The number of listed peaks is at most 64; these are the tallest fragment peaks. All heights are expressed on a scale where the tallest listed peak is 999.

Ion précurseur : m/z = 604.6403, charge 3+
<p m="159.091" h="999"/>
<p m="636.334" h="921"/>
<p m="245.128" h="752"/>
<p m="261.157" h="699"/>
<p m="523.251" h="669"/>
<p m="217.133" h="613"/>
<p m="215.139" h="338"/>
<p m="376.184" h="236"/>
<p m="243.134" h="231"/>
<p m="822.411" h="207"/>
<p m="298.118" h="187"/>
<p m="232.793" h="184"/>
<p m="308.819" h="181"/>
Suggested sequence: LEPFIFNEWLFDNK
Assignment confidence: probable
Mods: none
Chemical formula: C89H122N18O23
Cleavages seen: 6 of 13
Protein: Fatty acyl-CoA reductase (NEZAVI_LOCUS6800, A0A9P0H7G3)
Residues: 394-407
Observed mass: 1810.899 Da
Assigned peaks:
- 159.091: Imm-W
- 215.139: a2
- 217.133: int. PF-CO
- 243.134: b2
- 245.128: int. PF
- 261.157: y2
- 376.184: y3
- 523.251: y4
- 636.334: y5
- 822.411: y6

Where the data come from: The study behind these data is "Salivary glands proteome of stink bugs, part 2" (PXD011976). The biological material was derived from Nezara viridula. Recorded for this sample: material: salivary glands; sex and stage: mature female; extract: soluble protein extract, trypsin digest. The digesting enzyme was trypsin. Source instrument: Q Exactive Plus.